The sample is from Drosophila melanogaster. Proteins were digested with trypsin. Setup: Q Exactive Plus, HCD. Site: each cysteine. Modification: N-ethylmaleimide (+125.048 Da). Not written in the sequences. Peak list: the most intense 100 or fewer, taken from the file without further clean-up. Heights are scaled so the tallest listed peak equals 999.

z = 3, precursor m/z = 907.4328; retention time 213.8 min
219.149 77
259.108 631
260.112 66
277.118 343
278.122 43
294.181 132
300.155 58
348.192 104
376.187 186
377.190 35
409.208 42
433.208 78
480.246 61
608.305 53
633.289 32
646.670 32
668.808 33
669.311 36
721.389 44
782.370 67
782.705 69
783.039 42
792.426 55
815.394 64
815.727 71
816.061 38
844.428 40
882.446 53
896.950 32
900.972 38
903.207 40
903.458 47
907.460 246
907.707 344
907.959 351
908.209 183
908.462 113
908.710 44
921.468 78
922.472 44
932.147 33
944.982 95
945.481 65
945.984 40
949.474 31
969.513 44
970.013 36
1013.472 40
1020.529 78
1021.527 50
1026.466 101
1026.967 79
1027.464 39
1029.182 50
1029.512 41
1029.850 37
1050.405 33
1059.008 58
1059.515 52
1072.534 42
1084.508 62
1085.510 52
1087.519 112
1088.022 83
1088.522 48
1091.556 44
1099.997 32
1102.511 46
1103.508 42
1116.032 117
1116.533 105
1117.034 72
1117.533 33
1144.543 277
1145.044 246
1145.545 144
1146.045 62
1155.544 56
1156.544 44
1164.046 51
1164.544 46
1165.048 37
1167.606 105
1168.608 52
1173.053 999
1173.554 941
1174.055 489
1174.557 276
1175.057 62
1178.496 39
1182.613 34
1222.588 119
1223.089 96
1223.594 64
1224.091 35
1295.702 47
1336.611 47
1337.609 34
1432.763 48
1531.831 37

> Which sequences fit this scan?
- (+42.01)-SFVGGGGCGGQDVHKFVEALQADFK, probability 99%

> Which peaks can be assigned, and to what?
{"259.108": "b2-H2O", "260.112": "b2-H2O isotope", "277.118": "b2", "278.122": "b2 isotope", "294.181": "y2", "300.155": "internal-VEA", "348.192": "a3", "376.187": "b3", "377.190": "b3 isotope", "409.208": "y3", "433.208": "b4", "480.246": "y4", "608.305": "y5", "721.389": "y6", "782.370": "y22+++", "782.705": "y22+++ isotope", "783.039": "y22+++ 2nd isotope", "792.426": "y7", "815.394": "y23+++", "815.727": "y23+++ isotope", "816.061": "y23+++ 2nd isotope", "903.458": "y8-H2O", "921.468": "y8", "922.472": "y8 isotope", "944.982": "y17++", "945.481": "y17++ isotope", "945.984": "y17++ 2nd isotope", "1020.529": "y9", "1021.527": "y9 isotope", "1059.008": "y18++", "1059.515": "y18++ isotope", "1087.519": "y19++", "1088.022": "y19++ isotope", "1088.522": "y19++ 2nd isotope", "1116.032": "y20++", "1116.533": "y20++ isotope", "1117.034": "y20++ 2nd isotope", "1117.533": "y20++ 3rd isotope", "1144.543": "y21++", "1145.044": "y21++ isotope", "1145.545": "y21++ 2nd isotope", "1146.045": "y21++ 3rd isotope", "1164.046": "y22-H2O++", "1164.544": "y22-H2O++ isotope", "1165.048": "y22-H2O++ 2nd isotope", "1167.606": "y10", "1168.608": "y10 isotope", "1173.053": "y22++", "1173.554": "y22++ isotope", "1174.055": "y22++ 2nd isotope", "1174.557": "y22++ 3rd isotope", "1222.588": "y23++", "1223.089": "y23++ isotope", "1223.594": "y23++ 2nd isotope", "1224.091": "y23++ 3rd isotope", "1295.702": "y11", "1432.763": "y12", "1531.831": "y13"}